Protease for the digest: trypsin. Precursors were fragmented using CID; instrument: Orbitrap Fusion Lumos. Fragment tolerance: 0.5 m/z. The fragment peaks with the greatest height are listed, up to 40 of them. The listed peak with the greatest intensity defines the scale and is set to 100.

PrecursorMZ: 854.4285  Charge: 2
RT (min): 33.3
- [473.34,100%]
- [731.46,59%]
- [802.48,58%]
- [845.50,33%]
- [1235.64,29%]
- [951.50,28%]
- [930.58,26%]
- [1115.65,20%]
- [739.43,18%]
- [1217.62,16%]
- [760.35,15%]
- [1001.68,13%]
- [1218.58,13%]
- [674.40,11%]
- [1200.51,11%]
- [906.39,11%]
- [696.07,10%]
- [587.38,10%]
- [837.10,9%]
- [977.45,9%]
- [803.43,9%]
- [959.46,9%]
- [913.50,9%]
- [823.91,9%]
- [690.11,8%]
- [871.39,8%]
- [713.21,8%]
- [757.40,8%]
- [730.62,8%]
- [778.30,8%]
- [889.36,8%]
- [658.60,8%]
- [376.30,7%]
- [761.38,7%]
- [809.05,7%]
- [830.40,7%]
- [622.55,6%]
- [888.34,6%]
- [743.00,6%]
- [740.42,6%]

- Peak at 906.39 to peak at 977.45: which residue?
  Peak-to-peak difference 71.06; matches alanine (A), residue mass 71.04.

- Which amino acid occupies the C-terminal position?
  Lysine, K.

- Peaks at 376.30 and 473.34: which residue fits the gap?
  It works out to 97.04, which fits proline (P) (residue mass 97.05).

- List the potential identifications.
  TESFQNAQAGSNPK[+229.1629]
Confidence: secure, 99%
Other contenders: nothing close

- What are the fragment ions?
  376.30 y1, 473.34 y2, 587.38 y3, 622.55 y10++, 674.40 y4, 696.07 y11++, 730.62 y12-H2O++, 731.46 y5, 739.43 y12++, 760.35 b7-H2O, 778.30 b7, 802.48 y6, 803.43 y6 isotope, 845.50 precursor-H2O++, 888.34 b8-H2O, 889.36 b8-NH3, 906.39 b8, 913.50 y7-NH3, 930.58 y7, 959.46 b9-H2O, 977.45 b9, 1001.68 y8, 1115.65 y9, 1217.62 b12-H2O, 1218.58 b12-H2O isotope, 1235.64 b12

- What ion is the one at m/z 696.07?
  Assignment for m/z 696.07: y11++, i.e. the last 11 residues (FQNAQAGSNPK), charge 2+.

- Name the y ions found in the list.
  y1, y2, y3, y4, y5, y6, y7, y8, y9, y10, y11 and y12.

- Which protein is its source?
  A-kinase anchor protein 1, mitochondrial (AKAP1, Q92667), residues 590 to 603.

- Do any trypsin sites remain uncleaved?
  The peptide contains none.